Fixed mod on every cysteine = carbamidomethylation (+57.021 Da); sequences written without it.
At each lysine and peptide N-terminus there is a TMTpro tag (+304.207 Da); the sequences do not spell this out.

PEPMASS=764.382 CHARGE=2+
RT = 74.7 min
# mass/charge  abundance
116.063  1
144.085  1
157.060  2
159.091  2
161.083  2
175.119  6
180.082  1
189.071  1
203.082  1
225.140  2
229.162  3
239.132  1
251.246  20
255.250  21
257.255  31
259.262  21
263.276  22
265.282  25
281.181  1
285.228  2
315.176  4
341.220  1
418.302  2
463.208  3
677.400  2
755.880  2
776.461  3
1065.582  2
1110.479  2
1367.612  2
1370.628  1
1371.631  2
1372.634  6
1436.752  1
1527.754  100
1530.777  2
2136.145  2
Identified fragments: y1 (175.119) | y3 (463.208) | y10 (1110.479) | b1 (418.302) | b4 (677.400) | b5 (776.461) | precursor-NH3(2+) (755.880) | precursor (1527.754)
Best match: LGMAVSSDQCR (0.90)
Bonds covered: 5 of 10; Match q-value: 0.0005; Protein match: COMM domain-containing protein 6 (Commd6, A0A8C2MZI9); Residues: 28-38; Protein's organism: Cricetulus griseus; Measured neutral mass: 1526.749 Da

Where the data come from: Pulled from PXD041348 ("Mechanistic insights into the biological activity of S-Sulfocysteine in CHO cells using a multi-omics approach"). The sample was obtained from Cricetulus griseus. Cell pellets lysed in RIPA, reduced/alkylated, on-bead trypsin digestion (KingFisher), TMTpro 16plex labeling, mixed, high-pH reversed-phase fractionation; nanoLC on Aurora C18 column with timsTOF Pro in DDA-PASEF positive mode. Digestion of the proteins employed trypsin. Instrument = timsTOF Pro.